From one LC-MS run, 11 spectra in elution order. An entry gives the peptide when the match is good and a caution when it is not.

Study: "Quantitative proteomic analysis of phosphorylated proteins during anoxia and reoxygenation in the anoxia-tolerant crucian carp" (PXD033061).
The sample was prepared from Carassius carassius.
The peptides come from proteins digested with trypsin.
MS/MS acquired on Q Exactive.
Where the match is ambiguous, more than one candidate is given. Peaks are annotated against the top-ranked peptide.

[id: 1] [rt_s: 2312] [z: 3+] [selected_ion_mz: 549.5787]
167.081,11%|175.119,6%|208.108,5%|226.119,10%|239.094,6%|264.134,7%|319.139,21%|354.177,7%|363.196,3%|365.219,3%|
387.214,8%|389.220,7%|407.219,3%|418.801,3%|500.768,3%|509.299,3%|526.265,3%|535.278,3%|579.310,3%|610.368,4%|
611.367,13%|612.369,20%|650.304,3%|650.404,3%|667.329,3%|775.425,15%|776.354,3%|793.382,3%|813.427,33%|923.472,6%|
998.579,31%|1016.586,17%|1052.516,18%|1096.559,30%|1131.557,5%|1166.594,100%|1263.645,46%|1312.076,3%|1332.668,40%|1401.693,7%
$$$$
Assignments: 365.22: y3 +FAK | 579.31: y5 +DV | 813.43: y7 +PH | 407.22: y7^2+ | 535.28: y9^2+ +QQ | 1166.59: y10 +P | 1263.65: y11 +P | 923.47: y8-18 | 1052.52: y9-17 | 526.27: y9-18^2+ | 1332.67: y12-98 | 226.12: internal PQ | 354.18: internal PQQ
Likeliest peptide: ESS(+79.97)PPQQPHDVFAK (prob. 0.70); alternatively ES(+79.97)SPPQQPHDVFAK (prob. 0.30)
Measured neutral mass: 1645.714 Da

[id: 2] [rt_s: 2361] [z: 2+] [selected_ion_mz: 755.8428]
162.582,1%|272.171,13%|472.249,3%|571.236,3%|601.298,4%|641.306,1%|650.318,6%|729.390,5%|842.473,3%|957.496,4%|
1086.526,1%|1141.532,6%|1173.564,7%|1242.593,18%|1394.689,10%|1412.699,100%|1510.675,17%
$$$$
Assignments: 272.17: y2 +PR | 472.25: y4 +AE | 601.30: y5 +E | 729.39: y6 +K | 842.47: y7 +L | 957.50: y8 +D | 1086.53: y9 +E | 1173.56: y10 +S | 1242.59: y11-98 | 650.32: y12-98^2+ | 571.24: b6-98 | 1141.53: b11-98 | 1510.68: p
Likeliest peptide: IGS(+79.97)SEDLKEAEPR (prob. 0.90); alternatively IGSS(+79.97)EDLKEAEPR (prob. 0.10)
Molecular formula: C59H100N17O27P
Precursor mass error: -0.1 ppm
Protein: Diacylglycerol kinase (LOC113105725, A0A6P6PPS4)
Measured neutral mass: 1509.671 Da

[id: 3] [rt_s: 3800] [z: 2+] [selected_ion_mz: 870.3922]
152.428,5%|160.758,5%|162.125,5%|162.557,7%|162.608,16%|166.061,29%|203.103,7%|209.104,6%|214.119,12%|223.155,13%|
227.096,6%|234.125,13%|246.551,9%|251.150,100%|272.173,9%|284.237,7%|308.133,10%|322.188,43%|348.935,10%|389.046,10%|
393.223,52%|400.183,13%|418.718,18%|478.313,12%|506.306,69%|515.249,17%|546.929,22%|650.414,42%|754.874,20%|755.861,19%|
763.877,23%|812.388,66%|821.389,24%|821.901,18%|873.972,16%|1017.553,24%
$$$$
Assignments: 203.10: y2 +SP | 515.25: y5 +PTN | 251.15: b2 +IH | 322.19: b3 +A | 393.22: b4 +A | 506.31: b5 +L | 400.18: y4-18 | 763.88: b15-98^2+ | 223.16: a2 | 478.31: a5 | 209.10: internal HA
Likeliest peptide: IHAALSS(+79.97)LKGS(+79.97)PTNSP (prob. 0.40); alternatively IHAALS(+79.97)SLKGS(+79.97)PTNSP (prob. 0.35); alternatively IHAALS(+79.97)S(+79.97)LKGSPTNSP (prob. 0.05)
Measured neutral mass: 1738.770 Da

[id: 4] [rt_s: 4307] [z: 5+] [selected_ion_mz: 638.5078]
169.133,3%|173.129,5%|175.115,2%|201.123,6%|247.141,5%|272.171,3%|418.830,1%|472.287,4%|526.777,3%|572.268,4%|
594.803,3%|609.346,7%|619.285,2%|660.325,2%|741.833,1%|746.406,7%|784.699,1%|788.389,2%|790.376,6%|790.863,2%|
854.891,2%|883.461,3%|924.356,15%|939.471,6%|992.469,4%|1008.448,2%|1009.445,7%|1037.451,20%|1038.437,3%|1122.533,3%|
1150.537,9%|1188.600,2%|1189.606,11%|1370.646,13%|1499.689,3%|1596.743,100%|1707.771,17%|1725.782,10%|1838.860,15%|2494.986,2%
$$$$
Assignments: 272.17: y2 +PR | 472.29: y4 +SL | 609.35: y5 +H | 746.41: y6 +H | 883.46: y7 +H | 1370.65: y11 | 1499.69: y12 +E | 1596.74: y13 +P | 1725.78: y14 +E | 1838.86: y15 +I | 201.12: b2 +LS | 619.29: b11^2+ | 741.83: y12-17^2+ | 1707.77: y14-18 | 173.13: a2
Likeliest peptide: LSPS(+79.97)PPHAEQLLIEPENNMQHHHSLPR (prob. 0.85)
Molecular formula: C135H211N42O44PS
Precursor mass error: +0.1 ppm
Protein: Hepatocyte cell adhesion molecule-like isoform X1 (LOC113058431, A0A6P6LBX3)
Measured neutral mass: 3187.503 Da

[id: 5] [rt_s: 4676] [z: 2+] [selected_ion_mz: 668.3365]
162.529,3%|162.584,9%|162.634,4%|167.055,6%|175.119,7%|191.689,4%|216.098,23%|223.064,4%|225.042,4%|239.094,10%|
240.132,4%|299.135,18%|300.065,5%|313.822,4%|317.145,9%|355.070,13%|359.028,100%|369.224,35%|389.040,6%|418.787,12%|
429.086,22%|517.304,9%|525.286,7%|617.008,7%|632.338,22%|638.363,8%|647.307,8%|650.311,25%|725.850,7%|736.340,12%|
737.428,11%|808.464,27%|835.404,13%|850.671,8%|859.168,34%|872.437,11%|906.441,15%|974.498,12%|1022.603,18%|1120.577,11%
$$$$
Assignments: 175.12: y1 +R | 369.22: y3 +PP | 736.34: y6 +LSS(+79.97) | 835.40: y7 +V | 906.44: y8 +A | 1120.58: y10 +TI | 216.10: b2 +SQ | 317.15: b3 +T | 638.36: y6-98 | 737.43: y7-98 | 808.46: y8-98 | 1022.60: y10-98 | 299.14: b3-18
Likeliest peptide: SQTIAVLSS(+79.97)PPR (prob. 0.85); alternatively SQTIAVLS(+79.97)SPPR (prob. 0.15)
Molecular formula: C54H95N16O21P
Precursor mass error: -0.8 ppm
Measured neutral mass: 1334.658 Da

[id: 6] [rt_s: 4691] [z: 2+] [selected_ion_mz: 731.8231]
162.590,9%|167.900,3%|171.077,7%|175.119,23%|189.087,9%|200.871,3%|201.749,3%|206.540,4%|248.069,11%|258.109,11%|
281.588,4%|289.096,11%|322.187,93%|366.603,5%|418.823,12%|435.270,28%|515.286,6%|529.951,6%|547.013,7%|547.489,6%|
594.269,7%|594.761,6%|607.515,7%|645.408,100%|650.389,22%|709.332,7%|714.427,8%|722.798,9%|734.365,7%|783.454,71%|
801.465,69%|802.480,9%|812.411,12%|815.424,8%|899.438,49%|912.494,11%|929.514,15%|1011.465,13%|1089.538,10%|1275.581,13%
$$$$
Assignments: 175.12: y1 +R | 322.19: y2 +F | 435.27: y3 +I | 645.41: y5 +PL | 812.41: y6 +S(+79.97) | 899.44: y7 +S | 594.27: y9^2+ +C(+57.02)Q | 189.09: b2 +ST | 714.43: y6-98 | 801.47: y7-98 | 929.51: y8-98 | 1089.54: y9-98 | 171.08: b2-18 | 258.11: b3-18 | 248.07: internal SC(+57.02) | 289.10: internal C(+57.02)Q
Likeliest peptide: STSC(+57.02)QSS(+79.97)PLIFR (prob. 0.99)
Molecular formula: C58H96N17O23PS
Precursor mass error: -0.5 ppm
Measured neutral mass: 1461.632 Da

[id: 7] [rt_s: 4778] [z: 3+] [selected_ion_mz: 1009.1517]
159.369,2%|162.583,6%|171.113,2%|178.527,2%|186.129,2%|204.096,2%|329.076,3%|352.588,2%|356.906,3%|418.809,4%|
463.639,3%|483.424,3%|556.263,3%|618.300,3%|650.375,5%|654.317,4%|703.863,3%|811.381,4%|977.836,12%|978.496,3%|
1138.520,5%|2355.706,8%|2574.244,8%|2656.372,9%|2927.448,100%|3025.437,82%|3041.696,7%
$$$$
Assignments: 654.32: b6 | 978.50: b9 +PVQ | 1138.52: b10 +C(+57.02) | 618.30: b11^2+ +P | 3025.44: p
Likeliest peptide: SSRPPEPVQC(+57.02)PVAPTLSHGASLTS(+79.97)LNDK (prob. 0.20); alternatively SSRPPEPVQC(+57.02)PVAPTLSHGAS(+79.97)LTSLNDK (prob. 0.15); alternatively SSRPPEPVQC(+57.02)PVAPTLSHGASLT(+79.97)SLNDK (prob. 0.10); alternatively SSRPPEPVQC(+57.02)PVAPTLS(+79.97)HGASLTSLNDK (prob. 0.10)
Measured neutral mass: 3024.433 Da

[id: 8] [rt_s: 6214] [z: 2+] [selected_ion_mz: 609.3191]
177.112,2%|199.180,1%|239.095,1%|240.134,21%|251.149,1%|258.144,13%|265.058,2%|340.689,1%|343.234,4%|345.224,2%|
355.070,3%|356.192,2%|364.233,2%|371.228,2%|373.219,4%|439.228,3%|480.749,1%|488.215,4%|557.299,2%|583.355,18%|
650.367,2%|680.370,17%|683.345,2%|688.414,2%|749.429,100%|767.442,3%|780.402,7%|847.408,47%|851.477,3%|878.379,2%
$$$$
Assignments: 373.22: y3 +PTR | 583.36: y5 +PL | 847.41: y7 +PS(+79.97) | 480.75: y8^2+ +I | 258.14: b3 +GSL | 371.23: b4 +I | 356.19: y3-17 | 749.43: y7-98 | 240.13: b3-18 | 343.23: a4 | 265.06: internal PS(+79.97)
Likeliest peptide: GSLIPS(+79.97)PLPTR (prob. 0.90)
Molecular formula: C51H89N14O18P
Precursor mass error: +1.6 ppm
Protein: Calcium-regulated heat-stable protein 1 (carhsp1, A0A6P6JY18)
Measured neutral mass: 1216.624 Da

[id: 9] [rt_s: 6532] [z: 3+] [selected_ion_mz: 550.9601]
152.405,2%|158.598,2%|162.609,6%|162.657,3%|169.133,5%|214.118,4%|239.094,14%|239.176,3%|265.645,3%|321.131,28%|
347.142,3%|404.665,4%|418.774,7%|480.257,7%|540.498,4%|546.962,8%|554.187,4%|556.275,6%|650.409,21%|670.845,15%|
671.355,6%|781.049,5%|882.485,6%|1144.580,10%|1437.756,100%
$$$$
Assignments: 882.49: y7 | 1144.58: y9 +FD | 1437.76: y12 +PPV | 214.12: b2 +VN | 556.28: internal PPVFD
Likeliest peptide: VNPPVFDMTAYLRK (prob. 0.90)
Molecular formula: C76H119N19O20S
Precursor mass error: -0.9 ppm
Protein: Profilin (LOC113065774, A0A6P6M903)
Measured neutral mass: 1649.858 Da

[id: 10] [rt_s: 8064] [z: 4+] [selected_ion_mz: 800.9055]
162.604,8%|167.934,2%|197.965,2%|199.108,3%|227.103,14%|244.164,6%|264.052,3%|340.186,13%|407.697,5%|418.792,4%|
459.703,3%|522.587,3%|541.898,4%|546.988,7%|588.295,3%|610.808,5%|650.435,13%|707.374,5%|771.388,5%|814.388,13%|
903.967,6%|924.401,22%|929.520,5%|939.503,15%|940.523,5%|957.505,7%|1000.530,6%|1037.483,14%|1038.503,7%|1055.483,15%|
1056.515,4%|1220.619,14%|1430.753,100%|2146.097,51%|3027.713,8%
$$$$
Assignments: 244.16: y2 +PK | 1000.53: y9 | 1220.62: y11 +GY | 610.81: y11^2+ | 1430.75: y13 +PL | 903.97: y16^2+ +FTQ | 2146.10: y19 +PEL | 1055.48: b8 | 707.37: y13-17^2+ | 924.40: b7-18 | 957.51: b8-98 | 1037.48: b8-18 | 199.11: internal PE-28 | 227.10: internal PE | 340.19: internal LPE
Likeliest peptide: RQFS(+79.97)IETLPELFTQPLGYGQSPHLHPK (prob. 0.85)
Molecular formula: C144H219N38O43P
Precursor mass error: +2.3 ppm
Protein: Protein shisa-9-like isoform X1 (LOC113046825, A0A6P6JUT6)
Measured neutral mass: 3199.593 Da

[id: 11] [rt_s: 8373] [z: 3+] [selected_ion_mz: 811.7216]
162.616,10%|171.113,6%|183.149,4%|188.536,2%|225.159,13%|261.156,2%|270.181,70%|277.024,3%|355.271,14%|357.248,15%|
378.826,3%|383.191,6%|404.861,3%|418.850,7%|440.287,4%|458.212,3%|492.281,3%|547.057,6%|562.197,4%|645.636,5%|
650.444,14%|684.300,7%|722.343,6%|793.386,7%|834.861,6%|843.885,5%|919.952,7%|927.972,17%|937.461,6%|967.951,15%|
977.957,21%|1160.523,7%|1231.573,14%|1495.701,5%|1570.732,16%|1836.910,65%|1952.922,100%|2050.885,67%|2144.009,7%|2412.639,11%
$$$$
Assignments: 357.25: y3 +PIK | 722.34: y6 +PST(+79.97) | 793.39: y7 +A | 834.86: y13^2+ | 2050.89: y17 | 1160.52: y20^2+ +GVL | 171.11: b2 +IG | 270.18: b3 +V | 440.29: y4-98 | 1570.73: y13-98 | 1952.92: y17-98 | 383.19: internal PGLD
Likeliest peptide: IGVLPGLDPDRYYT(+79.97)APST(+79.97)PIK (prob. 0.40); alternatively IGVLPGLDPDRY(+79.97)YTAPST(+79.97)PIK (prob. 0.25); alternatively IGVLPGLDPDRYY(+79.97)TAPST(+79.97)PIK (prob. 0.20)
Measured neutral mass: 2432.143 Da